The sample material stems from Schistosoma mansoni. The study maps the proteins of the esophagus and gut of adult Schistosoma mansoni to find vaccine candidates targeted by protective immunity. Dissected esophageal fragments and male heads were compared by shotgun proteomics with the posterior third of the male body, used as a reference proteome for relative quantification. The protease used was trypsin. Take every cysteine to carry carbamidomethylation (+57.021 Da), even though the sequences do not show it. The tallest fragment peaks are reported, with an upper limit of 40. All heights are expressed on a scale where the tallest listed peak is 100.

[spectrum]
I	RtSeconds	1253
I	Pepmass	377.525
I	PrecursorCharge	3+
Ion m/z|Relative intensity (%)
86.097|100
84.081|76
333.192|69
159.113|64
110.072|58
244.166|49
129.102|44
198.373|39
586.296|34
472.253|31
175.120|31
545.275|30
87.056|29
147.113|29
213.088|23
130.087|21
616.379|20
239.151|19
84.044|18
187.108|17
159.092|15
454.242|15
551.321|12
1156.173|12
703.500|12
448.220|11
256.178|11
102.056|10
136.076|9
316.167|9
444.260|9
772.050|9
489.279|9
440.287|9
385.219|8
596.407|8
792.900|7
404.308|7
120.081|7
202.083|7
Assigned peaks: y1 +K at 147.113, y2 +W at 333.192, y3 +D at 448.220, y4 +P at 545.275, b2 +VR at 256.178, b3 +E at 385.219, b4 +S at 472.253, b5 +N at 586.296, y1-H2O at 129.102, y1-NH3 at 130.087, y2-NH3 at 316.167, b2-NH3 at 239.151, b4-H2O at 454.242, a4 at 444.260, immonium E-H2O at 84.044, immonium K-NH3 at 84.081, immonium N at 87.056, immonium E at 102.056, immonium W at 159.092
Possible peptides:
* VRESNPDWK [99%]
Mods: none | Formula: C49H75N15O16 | Matched intensity: 49% | Protein: Putative high mobility group B2 protein (hmgb2, Q1JPR1) | Protein's organism: Schistosoma mansoni | Residues the ladder does not order: V1-R2